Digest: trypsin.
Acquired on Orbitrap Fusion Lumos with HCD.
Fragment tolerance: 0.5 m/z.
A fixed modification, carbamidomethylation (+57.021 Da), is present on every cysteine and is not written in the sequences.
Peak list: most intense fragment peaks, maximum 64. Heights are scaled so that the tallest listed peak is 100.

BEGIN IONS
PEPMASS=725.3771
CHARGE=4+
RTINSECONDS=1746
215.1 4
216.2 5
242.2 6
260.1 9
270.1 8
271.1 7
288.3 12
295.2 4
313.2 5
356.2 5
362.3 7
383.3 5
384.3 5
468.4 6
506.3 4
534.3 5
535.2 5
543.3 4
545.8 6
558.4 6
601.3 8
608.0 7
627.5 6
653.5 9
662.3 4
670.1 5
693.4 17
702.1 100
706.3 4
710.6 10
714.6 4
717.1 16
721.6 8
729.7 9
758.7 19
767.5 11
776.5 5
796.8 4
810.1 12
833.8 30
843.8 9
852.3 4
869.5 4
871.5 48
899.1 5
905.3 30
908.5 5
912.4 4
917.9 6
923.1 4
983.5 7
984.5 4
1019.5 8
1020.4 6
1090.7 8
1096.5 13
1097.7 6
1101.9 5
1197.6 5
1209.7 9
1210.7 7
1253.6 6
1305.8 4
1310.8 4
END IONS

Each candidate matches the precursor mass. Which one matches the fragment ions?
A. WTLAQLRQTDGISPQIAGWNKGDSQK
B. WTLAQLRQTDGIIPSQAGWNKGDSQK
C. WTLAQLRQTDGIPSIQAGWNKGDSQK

Answer: B
b and y ions matched to peaks: 23 for A, 25 for B and 22 for C.

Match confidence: almost certain, 99%
Interpreted peaks: 702.1 (y13++), 871.5 (y24+++), 833.8 (y23+++), 905.3 (b16++), 758.7 (y14++), 810.1 (y22+++), 288.3 (b2), 767.5 (y21+++), 729.7 (y20+++), 653.5 (y12++), 843.8 (y16++), 260.1 (a2), 270.1 (b2-H2O), 1090.7 (y10), 1019.5 (y9), 362.3 (y3), 545.8 (y10++), 1020.4 (y9 M+1), 383.3 (b3-H2O), 534.3 (y5), 776.5 (y7), 1305.8 (y12), 662.3 (y6), 869.5 (b7)